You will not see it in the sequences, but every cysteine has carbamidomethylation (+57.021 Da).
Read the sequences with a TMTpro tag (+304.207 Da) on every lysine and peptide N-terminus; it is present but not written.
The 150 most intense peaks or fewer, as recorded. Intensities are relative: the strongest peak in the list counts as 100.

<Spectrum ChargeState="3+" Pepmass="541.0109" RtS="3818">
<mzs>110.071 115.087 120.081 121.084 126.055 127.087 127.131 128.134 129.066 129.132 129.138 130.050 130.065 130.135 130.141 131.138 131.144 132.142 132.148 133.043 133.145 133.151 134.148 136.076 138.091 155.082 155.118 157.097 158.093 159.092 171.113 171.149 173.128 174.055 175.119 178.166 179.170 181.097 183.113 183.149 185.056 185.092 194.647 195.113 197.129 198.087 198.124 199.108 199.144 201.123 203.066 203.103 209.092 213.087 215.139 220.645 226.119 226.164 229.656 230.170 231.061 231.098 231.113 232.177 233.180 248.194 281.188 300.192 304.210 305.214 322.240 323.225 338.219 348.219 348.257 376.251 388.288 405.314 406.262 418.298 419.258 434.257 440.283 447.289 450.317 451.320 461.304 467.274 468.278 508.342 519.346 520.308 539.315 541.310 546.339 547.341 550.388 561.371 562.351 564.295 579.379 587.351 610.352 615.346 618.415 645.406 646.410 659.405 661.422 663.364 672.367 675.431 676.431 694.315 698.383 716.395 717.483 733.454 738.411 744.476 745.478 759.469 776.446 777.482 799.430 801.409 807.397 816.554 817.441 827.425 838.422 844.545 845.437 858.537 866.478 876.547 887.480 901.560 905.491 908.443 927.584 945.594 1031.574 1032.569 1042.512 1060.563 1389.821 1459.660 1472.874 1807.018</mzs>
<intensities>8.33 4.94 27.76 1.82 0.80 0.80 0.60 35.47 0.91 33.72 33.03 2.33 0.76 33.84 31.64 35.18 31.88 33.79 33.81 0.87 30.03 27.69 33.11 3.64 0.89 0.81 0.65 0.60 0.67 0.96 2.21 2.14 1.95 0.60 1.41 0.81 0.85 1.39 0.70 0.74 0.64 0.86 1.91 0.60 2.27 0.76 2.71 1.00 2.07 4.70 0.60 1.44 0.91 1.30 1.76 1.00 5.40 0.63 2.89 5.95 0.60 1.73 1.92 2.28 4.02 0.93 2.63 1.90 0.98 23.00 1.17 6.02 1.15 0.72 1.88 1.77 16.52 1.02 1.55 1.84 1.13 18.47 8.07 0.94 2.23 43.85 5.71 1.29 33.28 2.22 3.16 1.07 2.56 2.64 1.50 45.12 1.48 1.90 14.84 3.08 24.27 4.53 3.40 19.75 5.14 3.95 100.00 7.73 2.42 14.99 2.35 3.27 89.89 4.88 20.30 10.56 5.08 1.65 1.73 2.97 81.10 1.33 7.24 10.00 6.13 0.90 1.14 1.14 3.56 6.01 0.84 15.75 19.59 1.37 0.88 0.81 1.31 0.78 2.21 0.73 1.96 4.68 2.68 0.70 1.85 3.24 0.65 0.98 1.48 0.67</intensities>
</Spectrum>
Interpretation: EIVVVTPQK 99%
Modified residues: only the fixed ones
Molecular formula: C62[13C]14H131N13[15N]4O20
Monoisotopic mass: 1620.0107 Da
Explained intensity: 72%
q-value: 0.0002
Protein match: Nuclear pore membrane glycoprotein 210 (Nup210, P11654)
Organism: Rattus norvegicus
Precursor neutral mass: 1620.011 Da
Marked peaks:
127.131: tag reporter
128.134: tag reporter
129.132: tag reporter
129.138: tag reporter
130.135: tag reporter
130.141: tag reporter
131.138: tag reporter
131.144: tag reporter
132.142: tag reporter
132.148: tag reporter
133.145: tag reporter
133.151: tag reporter
134.148: tag reporter
171.113: int TP-CO
171.149: int VV-CO
173.128: int VT-CO
181.097: int TP-H2O
183.113: int VT-H2O
198.124: int PQ-CO
199.108: int TP
199.144: int VV
201.123: int VT
226.119: int PQ
226.164: y(1)²⁺
300.192: int VVT
305.214: intact tag
406.262: a(1)
434.257: b(1)
451.320: y(1)
519.346: a(2)
547.341: b(2)
561.371: y(2)-H2O
562.351: y(2)-NH3
579.379: y(2)
618.415: a(3)
646.410: b(3)
659.405: y(3)-NH3
676.431: y(3)
717.483: a(4)
745.478: b(4)
759.469: y(4)-H2O
777.482: y(4)
816.554: a(5)
844.545: b(5)
858.537: y(5)-H2O
876.547: y(5)
927.584: b(6)-H2O
945.594: b(6)

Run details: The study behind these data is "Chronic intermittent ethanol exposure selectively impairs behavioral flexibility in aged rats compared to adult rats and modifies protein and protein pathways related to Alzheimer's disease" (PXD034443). Species: Rattus norvegicus. Experimental condition: material: hippocampus; time: aged (70 weeks old at start); tmt mix: ethanol gavage and water gavage rats; fraction: 7. Proteolysis was carried out with trypsin. Note that the instrument was Q Exactive HF.